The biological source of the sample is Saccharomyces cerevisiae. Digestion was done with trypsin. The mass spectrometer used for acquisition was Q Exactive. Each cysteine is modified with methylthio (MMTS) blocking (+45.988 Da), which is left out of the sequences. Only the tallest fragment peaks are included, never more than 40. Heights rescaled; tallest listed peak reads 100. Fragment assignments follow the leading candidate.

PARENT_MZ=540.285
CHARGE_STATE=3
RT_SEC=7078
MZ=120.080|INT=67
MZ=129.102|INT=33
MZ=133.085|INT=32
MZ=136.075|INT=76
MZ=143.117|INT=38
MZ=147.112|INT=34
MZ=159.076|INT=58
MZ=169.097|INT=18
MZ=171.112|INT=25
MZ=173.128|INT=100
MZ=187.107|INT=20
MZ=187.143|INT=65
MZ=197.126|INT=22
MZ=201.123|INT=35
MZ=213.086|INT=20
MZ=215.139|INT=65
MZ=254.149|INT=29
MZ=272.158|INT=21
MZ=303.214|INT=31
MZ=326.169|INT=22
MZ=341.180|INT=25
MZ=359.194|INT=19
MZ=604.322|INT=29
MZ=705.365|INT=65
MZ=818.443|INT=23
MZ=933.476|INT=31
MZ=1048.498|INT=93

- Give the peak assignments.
  1048.498 (y8), 705.365 (y5), 147.112 (y1), 129.102 (y1-H2O), 303.214 (y2), 933.476 (y7), 604.322 (y4), 254.149 (internal LGT-H2O), 818.443 (y6), 272.158 (internal LGT), 187.107 (b2), 169.097 (b2-H2O)

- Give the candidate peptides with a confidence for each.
  VSLGTIDDITWDRK
Reliability: high, 99%
Next best: nothing close